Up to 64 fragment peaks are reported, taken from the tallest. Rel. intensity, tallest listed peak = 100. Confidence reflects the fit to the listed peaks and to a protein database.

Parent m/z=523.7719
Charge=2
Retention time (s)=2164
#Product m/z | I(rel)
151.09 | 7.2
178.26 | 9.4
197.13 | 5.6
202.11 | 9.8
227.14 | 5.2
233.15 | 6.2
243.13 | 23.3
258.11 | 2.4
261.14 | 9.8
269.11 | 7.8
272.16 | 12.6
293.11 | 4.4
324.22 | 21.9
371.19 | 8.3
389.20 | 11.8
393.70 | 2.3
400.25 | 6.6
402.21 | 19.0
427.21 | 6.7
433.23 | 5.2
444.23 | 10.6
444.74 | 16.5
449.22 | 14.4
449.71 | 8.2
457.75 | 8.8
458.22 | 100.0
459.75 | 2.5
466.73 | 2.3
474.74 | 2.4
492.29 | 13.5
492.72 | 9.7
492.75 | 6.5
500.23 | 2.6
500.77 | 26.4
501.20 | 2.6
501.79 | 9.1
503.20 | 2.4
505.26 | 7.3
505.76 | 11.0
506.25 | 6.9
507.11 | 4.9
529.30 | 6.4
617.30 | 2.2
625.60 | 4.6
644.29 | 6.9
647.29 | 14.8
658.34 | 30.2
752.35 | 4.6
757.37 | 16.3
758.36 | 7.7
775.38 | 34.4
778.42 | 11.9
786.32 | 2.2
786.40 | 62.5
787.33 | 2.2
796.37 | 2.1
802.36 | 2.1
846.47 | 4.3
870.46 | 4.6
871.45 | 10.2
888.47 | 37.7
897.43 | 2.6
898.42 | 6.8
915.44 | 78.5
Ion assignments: 261.14 [y2], 389.20 [y3], 647.29 [y5], 775.38 [y6], 888.47 [y7], 444.74 [y7(2+)], 272.16 [b3], 400.25 [b4], 529.30 [b5], 658.34 [b6], 786.40 [b7], 393.70 [b7(2+)], 915.44 [b8], 458.22 [b8(2+)], 243.13 [y2-H2O], 371.19 [y3-H2O], 500.23 [y4-H2O], 757.37 [y6-H2O], 758.36 [y6-NH3], 870.46 [y7-H2O], 871.45 [y7-NH3], 897.43 [b8-H2O], 898.42 [b8-NH3], 449.22 [b8-H2O(2+)], 449.71 [b8-NH3(2+)], 258.11 [int(EQ)]
Putative peptide: SAIKEEQEL
Match confidence: 99%
Modified residues: none
Monoisotopic mass: 1045.5292 Da
Error: +0.1 ppm
Bond coverage: 7 of 8
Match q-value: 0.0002
Protein match: Transcription elongation regulator 1 (TCERG1, O14776)

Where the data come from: Sample from Homo sapiens. Digestion protocol: none (no protease). MS2 spectra: CID, acquired on Orbitrap Fusion Lumos.